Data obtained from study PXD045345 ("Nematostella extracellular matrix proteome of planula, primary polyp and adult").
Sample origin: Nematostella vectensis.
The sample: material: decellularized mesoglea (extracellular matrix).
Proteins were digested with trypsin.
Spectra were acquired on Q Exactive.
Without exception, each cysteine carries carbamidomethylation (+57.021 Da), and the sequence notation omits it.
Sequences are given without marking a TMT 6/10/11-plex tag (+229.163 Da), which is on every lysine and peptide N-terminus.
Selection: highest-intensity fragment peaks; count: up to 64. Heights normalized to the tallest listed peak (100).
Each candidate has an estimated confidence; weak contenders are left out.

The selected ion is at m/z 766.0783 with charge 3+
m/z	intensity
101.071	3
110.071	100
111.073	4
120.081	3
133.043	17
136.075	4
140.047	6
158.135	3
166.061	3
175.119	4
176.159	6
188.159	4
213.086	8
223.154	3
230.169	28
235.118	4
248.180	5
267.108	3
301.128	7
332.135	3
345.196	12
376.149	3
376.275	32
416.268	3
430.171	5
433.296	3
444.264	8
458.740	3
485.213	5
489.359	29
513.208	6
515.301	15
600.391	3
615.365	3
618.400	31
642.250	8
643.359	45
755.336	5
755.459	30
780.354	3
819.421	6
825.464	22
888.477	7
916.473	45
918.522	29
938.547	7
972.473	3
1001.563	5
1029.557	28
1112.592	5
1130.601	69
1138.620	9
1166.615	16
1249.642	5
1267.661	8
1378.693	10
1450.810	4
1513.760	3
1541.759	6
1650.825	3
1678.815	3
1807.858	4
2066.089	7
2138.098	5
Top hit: DVAQICIHPDYHEIK, probability 99%
Chemical formula: C97[13C]8H164N24[15N]2O29S; Theoretical neutral mass: 2295.2087 Da; Mass error: +1.9 ppm; Share of listed intensity explained: 86%; Bond coverage: 12 of 14
Matched peaks: 101.071 -> Q immonium | 110.071 -> H immonium | 111.073 -> H immonium iso1 | 133.043 -> C(cam) immonium | 136.075 -> Y immonium | 213.086 -> int. PD | 230.169 -> tag ion | 235.118 -> int. HP | 267.108 -> int. HE | 301.128 -> int. YH | 345.196 -> b1 | 376.149 -> int. PDY | 376.275 -> y1 | 416.268 -> a2 | 430.171 -> int. YHE | 444.264 -> b2 | 489.359 -> y2 | 513.208 -> int. HPDY | 515.301 -> b3 | 600.391 -> y3-18 | 615.365 -> a4 | 618.400 -> y3 | 642.250 -> int. PDYHE | 643.359 -> b4 | 755.336 -> int. PDYHEI | 755.459 -> y4 | 888.477 -> a6 | 916.473 -> b6 | 918.522 -> y5 | 1001.563 -> a7 | 1029.557 -> b7 | 1112.592 -> y7-18 | 1130.601 -> y7 | 1138.620 -> a8 | 1166.615 -> b8 | 1249.642 -> y8-18 | 1267.661 -> y8 | 1378.693 -> b10 | 1513.760 -> a11 | 1541.759 -> b11 | 1650.825 -> a12 | 1678.815 -> b12 | 1807.858 -> b13